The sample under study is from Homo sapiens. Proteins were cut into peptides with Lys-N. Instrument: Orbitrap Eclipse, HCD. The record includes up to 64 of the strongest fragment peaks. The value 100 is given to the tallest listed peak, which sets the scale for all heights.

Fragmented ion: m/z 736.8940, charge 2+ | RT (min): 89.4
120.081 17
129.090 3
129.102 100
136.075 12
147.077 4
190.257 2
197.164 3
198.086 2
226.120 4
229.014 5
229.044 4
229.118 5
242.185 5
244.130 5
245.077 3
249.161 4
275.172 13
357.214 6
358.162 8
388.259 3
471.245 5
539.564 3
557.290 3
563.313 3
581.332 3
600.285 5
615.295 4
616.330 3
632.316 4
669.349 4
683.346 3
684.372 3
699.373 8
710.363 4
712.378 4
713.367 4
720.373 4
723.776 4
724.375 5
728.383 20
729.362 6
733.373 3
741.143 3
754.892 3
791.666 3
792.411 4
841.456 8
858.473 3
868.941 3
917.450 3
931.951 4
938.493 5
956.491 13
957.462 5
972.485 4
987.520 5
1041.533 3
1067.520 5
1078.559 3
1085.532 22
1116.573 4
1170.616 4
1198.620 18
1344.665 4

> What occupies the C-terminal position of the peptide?
Glycine (G).

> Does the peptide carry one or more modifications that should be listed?
No modifications to list.

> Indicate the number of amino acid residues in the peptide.
The peptide has 13 residues.

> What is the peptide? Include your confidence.
KDIEEIIDELKAG (99%)

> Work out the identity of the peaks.
147.077: y2 | 275.172: y3 | 388.259: y4 | 632.316: y6 | 987.520: y9 | 1116.573: y10 | 1344.665: y12 | 244.130: b2 | 357.214: b3 | 615.295: b5 | 728.383: b6 | 841.456: b7 | 956.491: b8 | 1085.532: b9 | 1198.620: b10 | 699.373: b12++ | 226.120: b2-H2O | 710.363: b6-H2O | 938.493: b8-H2O | 1067.520: b9-H2O | 1170.616: a10 | 358.162: int(DIE) | 471.245: int(EIID)

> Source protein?
NADH dehydrogenase [ubiquinone] flavoprotein 2, mitochondrial (NDUFV2, P19404), residues 199 to 211.